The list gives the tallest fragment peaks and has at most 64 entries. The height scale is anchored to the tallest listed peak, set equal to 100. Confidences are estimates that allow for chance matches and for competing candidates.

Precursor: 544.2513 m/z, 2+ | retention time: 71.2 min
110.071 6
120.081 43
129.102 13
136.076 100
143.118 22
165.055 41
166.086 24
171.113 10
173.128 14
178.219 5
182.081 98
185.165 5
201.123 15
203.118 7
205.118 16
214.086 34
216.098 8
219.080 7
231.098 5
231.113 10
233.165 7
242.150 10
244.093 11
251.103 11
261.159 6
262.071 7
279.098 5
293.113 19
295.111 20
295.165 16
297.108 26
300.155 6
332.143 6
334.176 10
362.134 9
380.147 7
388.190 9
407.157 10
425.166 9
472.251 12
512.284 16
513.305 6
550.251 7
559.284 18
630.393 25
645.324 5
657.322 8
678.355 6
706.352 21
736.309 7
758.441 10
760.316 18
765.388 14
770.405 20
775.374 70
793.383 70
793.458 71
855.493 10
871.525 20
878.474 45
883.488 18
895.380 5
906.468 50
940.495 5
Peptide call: GLYESIQDY, high
Elemental formula: C49H70N10O18 | Calculated monoisotopic mass: 1086.4870 Da | Precursor mass error: +1.0 ppm | Bond coverage: 6 of 8 | From protein: Leucine repeat adapter protein 25 (FAM89B, Q8N5H3) | Species: Homo sapiens | Precursor neutral mass: 1086.488 Da | Residues the ladder does not order: G1-L2, E4-S5
Ion assignments:
- y1, 182.081
- y2, 297.108
- y3, 425.166
- b2, 171.113
- b3, 334.176
- b5, 550.251
- y2-18, 279.098
- y3-18, 407.157
- y6-18, 736.309
- b6-18, 645.324
- a2, 143.118
- int(YES-18), 362.134
- int(YES), 380.147
- imm. Y, 136.076

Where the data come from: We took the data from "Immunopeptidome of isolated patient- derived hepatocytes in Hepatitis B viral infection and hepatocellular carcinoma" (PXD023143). The sample was sourced from Homo sapiens. Sample conditions: extract: HLA-I bound peptides (immunoprecipitation). The peptides were analyzed without enzymatic digestion. Spectra were recorded on Orbitrap Fusion Lumos using HCD fragmentation.